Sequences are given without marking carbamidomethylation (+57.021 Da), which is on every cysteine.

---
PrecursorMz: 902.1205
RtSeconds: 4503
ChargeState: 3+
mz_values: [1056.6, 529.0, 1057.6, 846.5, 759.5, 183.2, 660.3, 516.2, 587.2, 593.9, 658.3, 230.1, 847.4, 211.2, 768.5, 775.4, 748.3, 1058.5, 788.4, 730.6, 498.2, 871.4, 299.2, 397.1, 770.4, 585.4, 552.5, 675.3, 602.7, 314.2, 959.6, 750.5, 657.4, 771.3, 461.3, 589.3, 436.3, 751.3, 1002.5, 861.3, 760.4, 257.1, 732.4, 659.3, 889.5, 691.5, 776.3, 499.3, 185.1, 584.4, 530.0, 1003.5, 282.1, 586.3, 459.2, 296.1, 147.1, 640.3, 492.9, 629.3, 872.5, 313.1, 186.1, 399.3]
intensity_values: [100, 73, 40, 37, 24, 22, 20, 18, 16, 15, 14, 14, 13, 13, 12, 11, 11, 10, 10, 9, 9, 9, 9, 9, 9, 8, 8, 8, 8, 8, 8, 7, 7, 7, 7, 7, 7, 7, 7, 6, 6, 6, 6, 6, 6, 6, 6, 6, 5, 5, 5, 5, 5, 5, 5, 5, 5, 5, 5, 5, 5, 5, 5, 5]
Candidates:
* QTTSDAALTMTTQQGIPIADAQNSLK [secure]
Elemental formula: C112H190N32O43S | Precursor mass error: +0.4 ppm | Backbone bonds with an ion: 13 of 25 | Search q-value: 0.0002 | Protein: Catalase (HKX05_19820, A0A7Y7QYC4) | Order not shown by the fragments: Q1-T2, T3-A7, M10-G15, N23-L25
Assignments:
- y1, 147.1
- y4, 461.3
- y5, 589.3
- y6, 660.3
- y7, 775.4
- y8, 846.5
- y9, 959.6
- y10, 1056.6
- y10++, 529.0
- y11++, 585.4
- b2, 230.1
- b7, 675.3
- b8, 788.4
- b9, 889.5
- b15++, 768.5
- b3-H2O, 313.1
- b3-NH3, 314.2
- b5-NH3, 516.2
- b6-NH3, 587.2
- b7-NH3, 658.3
- b8-H2O, 770.4
- b9-H2O, 871.4
- b10-H2O, 1002.5
- b15-H2O++, 759.5
- b7-NH3 isotope, 659.3
- y7 isotope, 776.3
- y8 isotope, 847.4
- y10 isotope, 1057.6

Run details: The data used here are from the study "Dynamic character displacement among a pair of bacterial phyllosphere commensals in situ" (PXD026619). Species listed for the study: Rhizobium sp. Leaf68 and Sphingomonas sp. Leaf257. For digestion, trypsin was used. Instrument = Orbitrap Fusion; fragmentation = HCD. Fragment tolerance: 0.5 m/z.